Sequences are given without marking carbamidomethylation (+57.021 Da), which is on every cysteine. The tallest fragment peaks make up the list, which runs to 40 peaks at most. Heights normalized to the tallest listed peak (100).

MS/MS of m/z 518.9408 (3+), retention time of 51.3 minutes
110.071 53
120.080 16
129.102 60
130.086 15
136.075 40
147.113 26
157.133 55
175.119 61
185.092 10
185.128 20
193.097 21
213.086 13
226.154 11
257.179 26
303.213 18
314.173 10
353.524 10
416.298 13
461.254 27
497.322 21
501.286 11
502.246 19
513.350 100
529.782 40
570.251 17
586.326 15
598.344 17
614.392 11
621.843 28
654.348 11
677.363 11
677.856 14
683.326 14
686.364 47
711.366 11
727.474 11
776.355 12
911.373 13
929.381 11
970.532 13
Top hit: ETEPKDDNLPIKR
Estimated confidence: near certain, 99%
Could also be: nothing close
Chemical formula: C66H111N19O24; Explained intensity: 33%; Backbone bonds with an ion: 7 of 12; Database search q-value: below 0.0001; From protein: CD2-associated protein (Cd2ap, Q9JLQ0); Position in protein: 60-72; Order not shown by the fragments: E1-E3, P4-K5, D6-N8
Ion assignments: y1 at 175.119, b2-H2O at 213.086, y4++ at 257.179, y2 at 303.213, y3 at 416.298, y4 at 513.350, int PKDDN at 570.251, y10++ at 598.344, y11-NH3++ at 654.348, b8-H2O at 911.373, b8 at 929.381, y8 at 970.532

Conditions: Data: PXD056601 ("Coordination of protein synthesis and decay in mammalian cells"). The material is from Mus musculus. Enzyme: trypsin. MS instrument: Orbitrap Exploris 480 | fragmentation: HCD.